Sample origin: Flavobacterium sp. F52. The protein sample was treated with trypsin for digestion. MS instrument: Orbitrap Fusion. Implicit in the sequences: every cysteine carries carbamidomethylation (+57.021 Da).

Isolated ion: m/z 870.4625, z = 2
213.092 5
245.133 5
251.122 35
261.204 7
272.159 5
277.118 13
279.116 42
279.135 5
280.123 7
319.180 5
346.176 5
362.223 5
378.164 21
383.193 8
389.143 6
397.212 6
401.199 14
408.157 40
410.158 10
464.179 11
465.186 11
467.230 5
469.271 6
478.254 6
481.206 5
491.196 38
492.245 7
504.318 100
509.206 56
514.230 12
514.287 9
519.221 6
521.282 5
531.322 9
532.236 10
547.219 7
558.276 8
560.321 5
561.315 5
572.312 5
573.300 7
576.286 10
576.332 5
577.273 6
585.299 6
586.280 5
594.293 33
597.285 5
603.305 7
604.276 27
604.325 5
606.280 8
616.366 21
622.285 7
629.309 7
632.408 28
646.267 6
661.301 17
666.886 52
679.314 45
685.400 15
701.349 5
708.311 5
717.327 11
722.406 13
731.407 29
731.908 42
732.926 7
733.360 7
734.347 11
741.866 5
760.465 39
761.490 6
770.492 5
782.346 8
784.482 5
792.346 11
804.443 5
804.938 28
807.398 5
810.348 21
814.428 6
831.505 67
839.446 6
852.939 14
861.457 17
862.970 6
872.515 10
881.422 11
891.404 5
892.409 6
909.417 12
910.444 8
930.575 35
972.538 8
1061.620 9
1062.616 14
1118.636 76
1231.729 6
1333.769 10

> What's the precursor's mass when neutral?
The calculation (m/z − 1.00728) × 2 returns 1738.910 Da.

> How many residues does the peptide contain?
15 amino acid residues.

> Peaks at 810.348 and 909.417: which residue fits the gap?
Subtraction gives 99.069, which matches the residue mass of valine (V) (99.068).

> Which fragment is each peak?
y4 (504.318); y5 +K (632.408); y6 +Q (760.465); y7 +A (831.505); y8 +V (930.575); y9 +M (1061.620); y10 +G (1118.636); y11 +L (1231.729); y11(2+) (616.366); y12(2+) +T (666.886); y13(2+) +E (731.407); y14(2+) +F (804.938); b2 +MF (279.116); b3 +E (408.157); b4 +T (509.206); b5 +L (622.285); b6 +G (679.314); b7 +M (810.348); b8 +V (909.417); y13-H2O(2+) (722.406); b4-H2O (491.196); b5-H2O (604.276); b6-H2O (661.301); b7-H2O (792.346); b8-H2O (891.404); a2 (251.122); a5 (594.293); a8 (881.422); precursor-H2O(2+) (861.457); internal TLG (272.159); internal FE (277.118); internal FET (378.164); internal ETLG (401.199); y13(2+) 13C (731.908)

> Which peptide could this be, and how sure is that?
1) MFETLGMVAQKPFIK | high, 99%

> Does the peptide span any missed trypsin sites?
Missed sites: 0.

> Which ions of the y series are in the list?
y4, y5, y6, y7, y8, y9, y10, y11, y12, y13 and y14.